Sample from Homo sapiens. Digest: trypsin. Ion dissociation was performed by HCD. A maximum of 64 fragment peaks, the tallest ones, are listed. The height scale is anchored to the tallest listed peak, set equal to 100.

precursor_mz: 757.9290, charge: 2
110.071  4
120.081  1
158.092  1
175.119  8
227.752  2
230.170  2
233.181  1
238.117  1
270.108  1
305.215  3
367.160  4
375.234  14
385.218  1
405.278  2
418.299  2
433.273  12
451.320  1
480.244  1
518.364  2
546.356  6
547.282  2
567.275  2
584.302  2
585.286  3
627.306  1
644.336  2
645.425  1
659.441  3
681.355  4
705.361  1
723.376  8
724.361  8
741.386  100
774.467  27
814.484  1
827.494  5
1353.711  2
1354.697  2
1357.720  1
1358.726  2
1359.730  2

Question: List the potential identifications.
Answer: [TMTpro]-QLLDPPGDLSR - 99%

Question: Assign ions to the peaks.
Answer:
y1-NH3	158.092
y1	175.119
internal PGD	270.108
whole tag	305.215
internal DPPG	367.160
y3	375.234
a1	405.278
b1	433.273
internal PPGDL	480.244
a2	518.364
b2	546.356
y5	547.282
internal PPGDLS	567.275
y6-NH3	627.306
y6	644.336
b3	659.441
y7-H2O	723.376
y7-NH3	724.361
y7	741.386
b4	774.467

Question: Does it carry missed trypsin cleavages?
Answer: None.

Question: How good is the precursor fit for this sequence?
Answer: The computed m/z is 757.9285; the error is therefore +0.6 ppm.